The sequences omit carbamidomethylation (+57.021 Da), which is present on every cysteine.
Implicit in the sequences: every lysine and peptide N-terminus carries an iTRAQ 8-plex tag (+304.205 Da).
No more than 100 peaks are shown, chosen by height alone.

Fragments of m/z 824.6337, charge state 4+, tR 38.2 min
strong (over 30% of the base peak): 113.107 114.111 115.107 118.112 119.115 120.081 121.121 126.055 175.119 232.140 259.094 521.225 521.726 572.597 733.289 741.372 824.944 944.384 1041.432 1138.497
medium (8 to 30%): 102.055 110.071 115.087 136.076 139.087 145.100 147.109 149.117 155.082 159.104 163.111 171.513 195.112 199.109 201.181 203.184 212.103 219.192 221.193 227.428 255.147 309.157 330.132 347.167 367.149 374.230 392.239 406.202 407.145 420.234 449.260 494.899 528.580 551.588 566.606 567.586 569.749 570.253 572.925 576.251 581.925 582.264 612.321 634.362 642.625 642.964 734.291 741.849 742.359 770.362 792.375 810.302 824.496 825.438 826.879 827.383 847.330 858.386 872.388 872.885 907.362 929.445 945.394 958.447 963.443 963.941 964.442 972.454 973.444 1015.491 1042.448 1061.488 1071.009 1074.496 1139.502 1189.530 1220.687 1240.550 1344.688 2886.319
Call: SGYEFADDRHTCISITPPPNPCEN(+0.98)GR 99%
Mods: deamidation on N24 | Elemental formula: C132[13C]7H211N40[15N]O48S2 | Monoisotopic mass: 3294.4977 Da | Error: +2.4 ppm | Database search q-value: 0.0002 | Measured neutral mass: 3294.506 Da
Labelled peaks:
232.140 y_2+
521.225 y_9++
114.111 reporter
118.112 reporter
119.115 reporter
121.121 reporter
113.107 reporter
944.384 y_8+
115.107 reporter
733.289 y_6+
1041.432 y_9+
521.726 y_9++ 13C
741.372 b_4+
1138.497 y_10+
175.119 y_1+
945.394 y_8+ 13C
136.076 Y immonium
449.260 b_2+
963.443 b_14-H2O++
1139.502 y_10+ 13C
963.941 b_14-H2O++ 13C
569.749 y_10++
570.253 y_10++ 13C
972.454 b_14++
581.925 b_12+++
582.264 b_12+++ 13C
110.071 H immonium
612.321 b_3+
309.157 int(PPN)
212.103 int(PN)
392.239 b_1+
872.388 b_12++
195.112 int(PP)
1074.496 b_7+
1189.530 b_8+
367.149 y_6++
1071.009 b_16-NH3++
102.055 E immonium
528.580 b_11+++
872.885 b_12++ 13C
347.167 y_3+
734.291 y_6+ 13C
847.330 y_7+
792.375 b_11++
494.899 b_10+++
741.849 b_10++
964.442 b_14-H2O++ 13C2

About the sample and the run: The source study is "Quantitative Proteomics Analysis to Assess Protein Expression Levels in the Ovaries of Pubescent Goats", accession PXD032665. organism=Capra hircus. Sample conditions: strain: Anhui white goat; material: ovary; itraq mix: prepubertal and pubertal ovaries. Peptides were generated by digestion with trypsin. Acquisition was done on Q Exactive HF.